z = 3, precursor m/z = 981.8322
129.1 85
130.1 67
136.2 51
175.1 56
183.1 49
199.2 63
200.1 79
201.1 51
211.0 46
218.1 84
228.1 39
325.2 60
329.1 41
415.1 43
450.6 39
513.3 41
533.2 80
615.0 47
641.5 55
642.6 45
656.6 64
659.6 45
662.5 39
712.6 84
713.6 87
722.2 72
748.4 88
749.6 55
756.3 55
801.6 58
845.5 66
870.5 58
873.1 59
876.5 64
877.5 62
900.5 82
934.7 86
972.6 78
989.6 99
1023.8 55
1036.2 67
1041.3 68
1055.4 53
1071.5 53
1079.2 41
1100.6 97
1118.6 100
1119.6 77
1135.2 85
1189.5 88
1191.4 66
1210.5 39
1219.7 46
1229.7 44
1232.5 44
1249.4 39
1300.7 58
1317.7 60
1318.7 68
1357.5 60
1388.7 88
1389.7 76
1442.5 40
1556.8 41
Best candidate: ARVSTDQAAAEQLTLAQAELQSQWEAK (99%)
Calculated mass: 2942.4734 Da | Precursor mass error: +0.5 ppm | Backbone bonds with an ion: 14 of 26 | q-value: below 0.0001 | Protein match: FK506-binding protein 15 (Fkbp15, Q6P9Q6) | Stretches of unproven order: A1-R2, V3-A9, A10-E11, L13-T14, S22-Q23, W24-E25, A26-K27
Labelled peaks: {"1118.6": "y_9", "989.6": "y_8", "1100.6": "b_11", "1388.7": "y_12", "748.4": "y_6", "1189.5": "y_10", "129.1": "y_1-H2O", "218.1": "y_2", "900.5": "b_9", "533.2": "y_4", "200.1": "a_2 or y_2-H2O", "1119.6": "y_9 iso1", "1389.7": "y_12 iso1", "722.2": "b_14++", "876.5": "y_7", "1317.7": "y_11", "749.6": "y_6 iso1", "615.0": "b_12++", "228.1": "b_2"}

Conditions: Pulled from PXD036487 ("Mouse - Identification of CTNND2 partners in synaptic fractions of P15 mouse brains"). The biological source of the sample is Mus musculus. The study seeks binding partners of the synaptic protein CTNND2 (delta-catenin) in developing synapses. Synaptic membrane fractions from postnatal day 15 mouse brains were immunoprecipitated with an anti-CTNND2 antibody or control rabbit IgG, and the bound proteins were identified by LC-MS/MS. The proteins underwent trypsin digestion. The instrument in this experiment was Orbitrap Fusion; ions were fragmented by HCD. MS2 resolution: low (0.5 m/z tolerance).